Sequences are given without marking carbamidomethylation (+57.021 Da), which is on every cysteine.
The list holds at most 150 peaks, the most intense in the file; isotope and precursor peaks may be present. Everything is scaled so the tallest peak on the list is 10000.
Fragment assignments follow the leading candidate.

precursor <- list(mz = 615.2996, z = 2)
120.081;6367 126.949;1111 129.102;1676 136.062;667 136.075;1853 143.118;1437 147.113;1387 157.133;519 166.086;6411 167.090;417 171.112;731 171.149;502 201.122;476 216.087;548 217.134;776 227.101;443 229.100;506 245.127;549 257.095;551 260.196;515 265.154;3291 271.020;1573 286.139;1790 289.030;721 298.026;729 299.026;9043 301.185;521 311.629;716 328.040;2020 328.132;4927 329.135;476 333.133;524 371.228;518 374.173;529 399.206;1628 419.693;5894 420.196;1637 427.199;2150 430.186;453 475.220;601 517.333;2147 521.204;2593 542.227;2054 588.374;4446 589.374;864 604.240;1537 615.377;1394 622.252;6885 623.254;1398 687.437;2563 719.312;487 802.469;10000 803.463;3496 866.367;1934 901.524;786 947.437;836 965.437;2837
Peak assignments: 166.086 [y1 +F]; 265.154 [y2 +V]; 475.220 [b4]; 622.252 [b5 +M[Oxidation]]; 719.312 [b6 +P]; 866.367 [b7 +F]; 965.437 [b8 +V]; 604.240 [b5-H2O]; 947.437 [b8-H2O]; 171.112 [a2]; 521.204 [internal PEFM[Oxidation]]; 120.081 [imm F]; 167.090 [y1 isotope]; 623.254 [b5 isotope]
Rank 1: TPEFM[Oxidation]PFVVF (99%)
Mods: oxidation on M5; Precursor mass error: +0.7 ppm; Observed mass: 1228.585 Da; Cleavage: one end was not made by the enzyme; Order taken from the database: T1-F4

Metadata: The peptides come from proteins digested with trypsin. The method of fragmentation was HCD.